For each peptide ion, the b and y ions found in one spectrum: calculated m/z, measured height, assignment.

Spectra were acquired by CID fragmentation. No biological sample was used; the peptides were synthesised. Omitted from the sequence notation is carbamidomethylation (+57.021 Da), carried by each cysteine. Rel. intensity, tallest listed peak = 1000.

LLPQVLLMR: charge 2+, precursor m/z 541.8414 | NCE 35
-----
[175.119,10] (y(1)+)
[227.175,50] (b(2)+)
[306.159,20] (y(2)+)
[316.202,20] (y(5)++)
[324.228,30] (b(3)+)
[419.243,30] (y(3)+)
[428.757,1000] (y(7)++)
[485.299,20] (y(8)++)
[532.328,310] (y(4)+)
[551.355,10] (b(5)+)
[664.439,20] (b(6)+)
[777.523,20] (b(7)+)
[856.507,160] (y(7)+)
[908.564,20] (b(8)+)
-----

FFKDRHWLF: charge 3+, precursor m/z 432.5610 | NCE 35
-----
[166.086,280] (y(1)+)
[279.170,40] (y(2)+)
[295.144,30] (b(2)+)
[379.708,50] (y(5)++)
[416.217,100] (b(6)++)
[423.239,60] (b(3)+)
[465.250,10] (y(3)+)
[501.269,180] (y(7)++)
[509.256,190] (b(7)++)
[538.266,50] (b(4)+)
[565.798,1000] (b(8)++)
[574.804,220] (y(8)++)
-----

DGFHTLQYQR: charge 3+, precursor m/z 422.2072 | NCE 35
-----
[173.056,60] (b(2)+)
[175.119,80] (y(1)+)
[229.095,30] (b(4)++)
[233.624,90] (y(3)++)
[279.619,20] (b(5)++)
[297.653,110] (y(4)++)
[303.178,200] (y(2)+)
[320.124,10] (b(3)+)
[336.161,150] (b(6)++)
[354.195,30] (y(5)++)
[400.190,270] (b(7)++)
[404.719,330] (y(6)++)
[457.183,40] (b(4)+)
[466.241,1000] (y(3)+)
[473.249,80] (y(7)++)
[481.722,40] (b(8)++)
[545.751,50] (b(9)++)
[546.783,240] (y(8)++)
[558.231,60] (b(5)+)
[575.294,310] (y(9)++)
[594.299,380] (y(4)+)
[671.315,110] (b(6)+)
[799.373,60] (b(7)+)
-----

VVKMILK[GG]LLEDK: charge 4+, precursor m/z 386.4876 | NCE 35
-----
[131.574,10] (y(2)++)
[147.113,90] (y(1)+)
[199.144,230] (b(2)+)
[229.643,90] (b(4)++)
[252.637,230] (y(4)++)
[262.140,220] (y(2)+)
[286.185,100] (b(5)++)
[287.168,40] (y(6)+++)
[309.179,480] (y(5)++)
[309.533,220] (b(7)+++)
[324.862,30] (y(7)+++)
[327.239,40] (b(3)+)
[342.727,180] (b(6)++)
[347.228,440] (b(8)+++)
[362.557,60] (y(8)+++)
[391.182,100] (y(3)+)
[406.237,20] (y(9)+++)
[427.937,30] (b(10)+++)
[430.248,1000] (y(6)++)
[448.935,470] (y(10)+++)
[458.280,150] (b(4)+)
[463.796,420] (b(7)++)
[466.279,100] (b(11)+++)
[481.958,610] (y(11)+++)
[486.790,420] (y(7)++)
[504.266,530] (y(4)+)
[520.338,150] (b(8)++)
[543.332,100] (y(8)++)
[571.364,190] (b(5)+)
[576.880,20] (b(9)++)
[608.852,80] (y(9)++)
[617.350,210] (y(5)+)
[641.402,30] (b(10)++)
[684.448,100] (b(6)+)
[859.488,10] (y(6)+)
[972.572,10] (y(7)+)
-----

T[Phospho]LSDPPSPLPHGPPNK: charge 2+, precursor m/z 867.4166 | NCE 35
-----
[455.261,10] (y(4)+)
[512.283,20] (y(5)+)
[619.338,1000] (y(12)++)
[676.852,40] (y(13)++)
[720.367,30] (y(14)++)
[746.394,50] (y(7)+)
[776.910,30] (y(15)++)
[794.364,10] (b(15)++)
[956.531,20] (y(9)+)
[988.439,20] (b(9)+)
[1140.616,10] (y(11)+)
[1237.669,50] (y(12)+)
-----

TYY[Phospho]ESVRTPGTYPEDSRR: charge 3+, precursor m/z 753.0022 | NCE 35
-----
[209.630,20] (y(3)++)
[265.118,70] (b(2)+)
[267.143,100] (y(4)++)
[331.220,30] (y(2)+)
[380.191,650] (y(6)++)
[418.252,200] (y(3)+)
[461.723,330] (y(7)++)
[490.200,50] (b(7)++)
[508.148,150] (b(3)+)
[512.246,90] (y(8)++)
[533.279,70] (y(4)+)
[540.757,220] (y(9)++)
[589.250,990] (b(9)++)
[617.761,90] (b(10)++)
[637.191,170] (b(4)+)
[639.807,470] (y(11)++)
[662.322,20] (y(5)+)
[668.284,60] (b(11)++)
[717.858,470] (y(12)++)
[724.223,130] (b(5)+)
[759.374,60] (y(6)+)
[767.392,60] (y(13)++)
[798.343,10] (b(13)++)
[810.908,220] (y(14)++)
[823.291,40] (b(6)+)
[862.864,40] (b(14)++)
[875.429,200] (y(15)++)
[920.377,40] (b(15)++)
[922.438,50] (y(7)+)
[963.893,10] (b(16)++)
[979.392,480] (b(7)+)
[996.944,1000] (y(16)++)
[1023.485,30] (y(8)+)
[1041.944,280] (b(17)++)
[1078.476,100] (y(17)++)
[1080.507,230] (y(9)+)
[1177.493,30] (b(9)+)
[1234.514,40] (b(10)+)
[1335.562,20] (b(11)+)
[1498.625,60] (b(12)+)
[1724.720,40] (b(14)+)
[1839.747,110] (b(15)+)
-----

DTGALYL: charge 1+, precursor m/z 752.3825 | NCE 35
-----
[274.103,10] (b(3)+)
[345.140,60] (b(4)+)
[408.249,30] (y(3)+)
[458.225,390] (b(5)+)
[479.286,30] (y(4)+)
[536.308,20] (y(5)+)
[621.288,1000] (b(6)+)
[637.356,10] (y(6)+)
-----

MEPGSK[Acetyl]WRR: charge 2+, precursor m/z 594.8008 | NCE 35
-----
[175.119,10] (y(1)+)
[261.090,10] (b(2)+)
[387.722,10] (y(5)++)
[415.165,30] (b(4)+)
[416.233,60] (y(6)++)
[464.759,1000] (y(7)++)
[529.281,10] (y(8)++)
[687.405,10] (y(4)+)
[774.437,20] (y(5)+)
[928.511,10] (y(7)+)
[1014.483,40] (b(8)+)
-----

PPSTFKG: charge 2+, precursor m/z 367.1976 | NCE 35
-----
[195.113,70] (b(2)+)
[204.134,90] (y(2)+)
[270.145,10] (y(5)++)
[282.145,60] (b(3)+)
[318.671,980] (y(6)++)
[329.682,170] (b(6)++)
[351.203,50] (y(3)+)
[383.193,70] (b(4)+)
[452.250,30] (y(4)+)
[530.261,1000] (b(5)+)
[539.282,270] (y(5)+)
[636.335,910] (y(6)+)
[658.356,20] (b(6)+)
-----

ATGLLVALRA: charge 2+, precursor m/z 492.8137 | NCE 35
-----
[173.092,10] (b(2)+)
[246.156,60] (y(2)+)
[343.198,60] (b(4)+)
[359.240,90] (y(3)+)
[430.277,160] (y(4)+)
[448.290,1000] (b(9)++)
[456.282,160] (b(5)+)
[457.295,40] (y(9)++)
[529.346,250] (y(5)+)
[555.350,90] (b(6)+)
[626.387,60] (b(7)+)
[642.430,170] (y(6)+)
[739.471,60] (b(8)+)
[755.514,10] (y(7)+)
[812.535,60] (y(8)+)
-----

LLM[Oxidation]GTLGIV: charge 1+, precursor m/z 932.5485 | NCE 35
-----
[374.211,23] (b(3)+)
[401.276,23] (y(4)+)
[532.280,58] (b(5)+)
[559.345,12] (y(6)+)
[645.364,186] (b(6)+)
[702.385,279] (b(7)+)
[706.380,93] (y(7)+)
[815.470,1000] (b(8)+)
-----

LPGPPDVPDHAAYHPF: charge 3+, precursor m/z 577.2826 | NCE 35
-----
[211.144,52] (b(2)+)
[263.139,500] (y(2)+)
[268.166,17] (b(3)+)
[400.198,34] (y(3)+)
[421.701,155] (y(7)++)
[462.271,34] (b(5)+)
[479.214,34] (y(8)++)
[513.256,276] (b(10)++)
[527.741,155] (y(9)++)
[548.775,172] (b(11)++)
[563.261,86] (y(4)+)
[584.293,34] (b(12)++)
[634.298,190] (y(5)+)
[665.825,69] (b(13)++)
[676.366,52] (b(7)+)
[683.315,621] (y(12)++)
[705.336,190] (y(6)+)
[731.841,293] (y(13)++)
[734.354,896] (b(14)++)
[760.352,1000] (y(14)++)
[773.419,17] (b(8)+)
[782.881,17] (b(15)++)
[808.878,190] (y(15)++)
[842.394,34] (y(7)+)
[888.446,121] (b(9)+)
[957.421,34] (y(8)+)
[1054.474,69] (y(9)+)
[1330.643,34] (b(13)+)
-----

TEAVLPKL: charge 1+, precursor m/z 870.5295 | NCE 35
-----
[260.197,40] (y(2)+)
[302.135,90] (b(3)+)
[357.250,1000] (y(3)+)
[401.203,120] (b(4)+)
[470.334,230] (y(4)+)
[514.287,130] (b(5)+)
[569.402,80] (y(5)+)
[611.340,30] (b(6)+)
[640.439,290] (y(6)+)
[739.435,80] (b(7)+)
-----